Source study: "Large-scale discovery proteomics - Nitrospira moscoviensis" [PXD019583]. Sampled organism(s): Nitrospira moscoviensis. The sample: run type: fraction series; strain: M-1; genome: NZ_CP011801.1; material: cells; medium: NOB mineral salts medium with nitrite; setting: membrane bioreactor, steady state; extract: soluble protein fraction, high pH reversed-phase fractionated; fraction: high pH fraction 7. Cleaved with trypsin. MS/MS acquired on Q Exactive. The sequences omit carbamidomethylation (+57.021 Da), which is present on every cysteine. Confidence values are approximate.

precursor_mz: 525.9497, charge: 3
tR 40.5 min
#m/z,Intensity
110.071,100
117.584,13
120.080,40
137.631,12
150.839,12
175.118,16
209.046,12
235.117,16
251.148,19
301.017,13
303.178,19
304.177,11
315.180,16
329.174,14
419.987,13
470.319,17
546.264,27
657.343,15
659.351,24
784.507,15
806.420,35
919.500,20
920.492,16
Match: ATHPLHLFINEQR (confidence 0.99)
Modified residues: none
Chemical formula: C71H110N22O19
Calculated monoisotopic mass: 1574.8318 Da
Precursor error: -2.8 ppm
Matched intensity: 66%
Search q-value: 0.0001
Protein's organism: Nitrospira moscoviensis
Peaks accounted for: 110.071 [immonium H], 120.080 [immonium F], 175.118 [y1+], 251.148 [int(LH)], 303.178 [y2+], 329.174 [b6++], 546.264 [y4+], 657.343 [b6+], 659.351 [y5+], 806.420 [y6+], 919.500 [y7+]